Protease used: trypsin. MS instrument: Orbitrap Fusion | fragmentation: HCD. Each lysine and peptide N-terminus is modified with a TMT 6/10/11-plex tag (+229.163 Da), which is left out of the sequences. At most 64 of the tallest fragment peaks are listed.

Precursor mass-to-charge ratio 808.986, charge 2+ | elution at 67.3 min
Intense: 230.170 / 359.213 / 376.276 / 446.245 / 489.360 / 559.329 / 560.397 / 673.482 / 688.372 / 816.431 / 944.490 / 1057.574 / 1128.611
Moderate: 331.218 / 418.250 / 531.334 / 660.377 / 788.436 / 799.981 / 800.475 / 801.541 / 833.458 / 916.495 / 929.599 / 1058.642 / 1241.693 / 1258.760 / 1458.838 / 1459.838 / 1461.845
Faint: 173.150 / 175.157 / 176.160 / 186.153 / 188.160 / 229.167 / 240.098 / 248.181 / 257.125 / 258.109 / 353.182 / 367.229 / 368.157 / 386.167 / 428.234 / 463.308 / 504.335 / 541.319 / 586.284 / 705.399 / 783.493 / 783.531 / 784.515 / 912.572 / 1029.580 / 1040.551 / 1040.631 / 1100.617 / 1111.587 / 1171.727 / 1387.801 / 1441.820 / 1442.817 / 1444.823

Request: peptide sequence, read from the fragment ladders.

From precursor m/z 808.986 and charge 2+, the neutral mass comes to 1615.957 Da.

y ladder, starting at 19.018 for water plus a proton, read from the C-terminus:
y1 376.276: +357.258 = K(+229.16)
y2 489.360: +113.084 = L/I
y3 560.397: +71.037 = A
y4 673.482: +113.085 = L/I
y5 801.541: +128.059 = Q
y6 929.599: +128.058 = Q
y7 1058.642: +129.043 = E
y8 1171.727: +113.085 = L/I
y9 1258.760: +87.033 = S
Last y ion to whole peptide (MH+): 358.20 = E with the terminal +229.16

b series, N-terminal end first, starting from the mass of a proton (1.007):
b1 359.213: +358.206 = E with the terminal +229.16
b2 446.245: +87.032 = S
b3 559.329: +113.084 = L/I
b4 688.372: +129.043 = E
b5 816.431: +128.059 = Q
b6 944.490: +128.059 = Q
b7 1057.574: +113.084 = L/I
b8 1128.611: +71.037 = A
b9 1241.693: +113.082 = L/I
Delta (MH+ - H2O - last b): 357.26 = K(+229.16)

The peptide comes out as ESIEQQLALK, calculated mass 1615.955 Da. Caveat: nothing in these steps tells L from I.

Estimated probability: 99%
Matched peaks:
230.170,cleaved tag
376.276,y(1)
944.490,b(6)
688.372,b(4)
446.245,b(2)
560.397,y(3)
489.360,y(2)
359.213,b(1)
816.431,b(5)
1128.611,b(8)
1057.574,b(7)
559.329,b(3)
673.482,y(4)
531.334,a(3)
331.218,a(1)
929.599,y(6)
801.541,y(5)
1058.642,y(7)
800.475,precursor-17^2
916.495,a(6)
660.377,a(4)
1241.693,b(9)
418.250,a(2)
1258.760,y(9)
788.436,a(5)
799.981,precursor-18^2
912.572,y(6)-17
1029.580,a(7)
784.515,y(5)-17
1171.727,y(8)
240.098,int(EQ-18)
541.319,b(3)-18
428.234,b(2)-18
257.125,int(QQ)
368.157,int(EQQ-18)
258.109,int(EQ)
386.167,int(EQQ)
1111.587,b(8)-17
1100.617,a(8)
1040.631,y(7)-18
1040.551,b(7)-17